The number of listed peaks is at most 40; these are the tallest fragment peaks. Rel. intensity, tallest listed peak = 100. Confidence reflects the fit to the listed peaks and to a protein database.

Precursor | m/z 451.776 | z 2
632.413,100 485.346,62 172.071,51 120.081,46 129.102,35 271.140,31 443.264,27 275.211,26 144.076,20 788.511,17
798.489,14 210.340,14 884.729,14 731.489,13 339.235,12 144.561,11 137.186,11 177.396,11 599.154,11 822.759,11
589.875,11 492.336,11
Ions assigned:
- 275.211: y2
- 485.346: y4
- 632.413: y5
- 731.489: y6
- 788.511: y7
- 172.071: b2
- 271.140: b3
- 129.102: y1-H2O
- 144.076: a2
- 443.264: precursor-NH3^2
- 120.081: imm(F)
Hits:
1. NGVFPIKK (firm)
Calculated mass: 901.5385 Da; Share of listed intensity explained: 77%; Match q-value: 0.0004; Taxon: Eubacterium maltosivorans; Residues whose order the peaks leave open: P5-I6

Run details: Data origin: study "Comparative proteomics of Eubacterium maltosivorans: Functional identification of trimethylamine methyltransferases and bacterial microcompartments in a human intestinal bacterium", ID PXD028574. Material from Eubacterium maltosivorans was analysed. Experimental condition: material: cells; medium: basal medium with 2.5 g/L peptone and 2.5 g/L yeast extract; treatment: betaine; dose: 20 mM; time: late exponential phase. The enzyme used for digestion was trypsin. The spectra come from Orbitrap Exploris 480, and fragmentation was by HCD.